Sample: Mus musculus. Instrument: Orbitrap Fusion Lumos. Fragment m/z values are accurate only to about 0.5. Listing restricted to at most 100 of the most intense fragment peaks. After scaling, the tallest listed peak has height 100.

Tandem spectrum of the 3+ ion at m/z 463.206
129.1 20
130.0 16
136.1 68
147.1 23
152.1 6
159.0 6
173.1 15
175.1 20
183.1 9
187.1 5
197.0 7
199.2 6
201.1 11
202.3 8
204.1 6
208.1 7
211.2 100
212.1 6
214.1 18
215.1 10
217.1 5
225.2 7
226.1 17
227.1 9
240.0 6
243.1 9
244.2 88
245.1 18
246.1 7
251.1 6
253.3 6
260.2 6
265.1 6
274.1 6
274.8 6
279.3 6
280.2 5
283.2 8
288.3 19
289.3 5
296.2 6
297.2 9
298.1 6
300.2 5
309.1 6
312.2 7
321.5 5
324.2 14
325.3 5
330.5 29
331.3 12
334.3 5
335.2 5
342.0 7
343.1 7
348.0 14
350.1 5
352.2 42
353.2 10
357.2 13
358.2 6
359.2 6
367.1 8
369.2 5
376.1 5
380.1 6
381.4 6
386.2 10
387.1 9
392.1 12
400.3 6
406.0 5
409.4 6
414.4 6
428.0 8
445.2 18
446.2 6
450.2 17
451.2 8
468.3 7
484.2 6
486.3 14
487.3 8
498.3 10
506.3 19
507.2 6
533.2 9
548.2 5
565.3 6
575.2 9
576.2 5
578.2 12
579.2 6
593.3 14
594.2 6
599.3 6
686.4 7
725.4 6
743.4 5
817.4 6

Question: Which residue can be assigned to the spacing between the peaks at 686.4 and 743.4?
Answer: Here the gap is 57.0, a match for glycine (G) with its residue mass of 57.0.

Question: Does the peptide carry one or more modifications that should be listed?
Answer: Yes, it has phosphorylation on S3 and phosphorylation on S4.

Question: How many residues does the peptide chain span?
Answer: Length: 12 residues.

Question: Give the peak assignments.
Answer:
147.1 y1 +K
244.2 y2 +P
357.2 y3 +I
486.3 y4 +E
599.3 y5 +L
686.4 y6 +S
743.4 y7 +G
214.1 b2 +RG
548.2 b4 +S(ph)S(ph)
468.3 y4-H2O
197.0 b2-NH3
283.2 b3-H3PO4
450.2 b4-H3PO4
274.1 b5-H3PO4^2
386.2 b7-H2O^2
129.1 a1 or y1-H2O

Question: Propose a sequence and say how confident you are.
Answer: RGS(ph)S(ph)PGSLEIPK
Conf.: near certain

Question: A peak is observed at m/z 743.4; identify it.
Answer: You are looking at y7 at m/z 743.4, which corresponds to the last 7 residues (GSLEIPK), charge 1+.

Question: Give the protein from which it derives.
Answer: Ral GTPase-activating protein subunit alpha-1 (Ralgapa1, Q6GYP7), residues 857 to 868.

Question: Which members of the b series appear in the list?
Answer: b2 and b4.

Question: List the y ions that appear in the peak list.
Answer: y1, y2, y3, y4, y5, y6 and y7.